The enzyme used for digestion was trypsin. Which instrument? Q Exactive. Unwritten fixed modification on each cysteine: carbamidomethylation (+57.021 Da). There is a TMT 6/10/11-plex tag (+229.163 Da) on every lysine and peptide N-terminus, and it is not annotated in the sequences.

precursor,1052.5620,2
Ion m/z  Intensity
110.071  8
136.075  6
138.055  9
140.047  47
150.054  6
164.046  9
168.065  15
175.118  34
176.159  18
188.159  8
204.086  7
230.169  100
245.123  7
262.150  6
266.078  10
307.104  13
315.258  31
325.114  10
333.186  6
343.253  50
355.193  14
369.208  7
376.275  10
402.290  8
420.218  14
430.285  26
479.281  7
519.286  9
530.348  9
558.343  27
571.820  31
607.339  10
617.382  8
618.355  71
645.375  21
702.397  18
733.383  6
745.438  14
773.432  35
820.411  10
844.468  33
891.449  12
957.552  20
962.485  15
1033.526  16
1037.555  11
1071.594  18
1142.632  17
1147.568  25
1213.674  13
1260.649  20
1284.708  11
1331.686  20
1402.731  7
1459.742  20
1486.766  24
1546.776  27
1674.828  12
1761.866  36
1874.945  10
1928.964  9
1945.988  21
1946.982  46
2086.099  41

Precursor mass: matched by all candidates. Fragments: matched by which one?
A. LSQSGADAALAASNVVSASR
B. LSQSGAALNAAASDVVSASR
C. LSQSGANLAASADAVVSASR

Final answer: B, LSQSGAALNAAASDVVSASR. Ion matches (b and y): 19 for A, 32 for B and 23 for C.

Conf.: 99%
Fragment ions: 175.118 is y1; 230.169 is tag ion; 245.123 is y2-NH3; 262.150 is y2; 315.258 is a1; 333.186 is y3; 343.253 is b1; 402.290 is a2; 420.218 is y4; 430.285 is b2; 519.286 is y5; 530.348 is a3; 558.343 is b3; 617.382 is a4; 618.355 is y6; 645.375 is b4; 702.397 is b5; 733.383 is y7; 745.438 is a6; 773.432 is b6; 820.411 is y8; 844.468 is b7; 891.449 is y9; 957.552 is b8; 962.485 is y10; 1033.526 is y11; 1071.594 is b9; 1142.632 is b10; 1147.568 is y12; 1213.674 is b11; 1260.649 is y13; 1284.708 is b12; 1331.686 is y14; 1402.731 is y15; 1459.742 is y16; 1486.766 is b14; 1546.776 is y17; 1674.828 is y18; 1761.866 is y19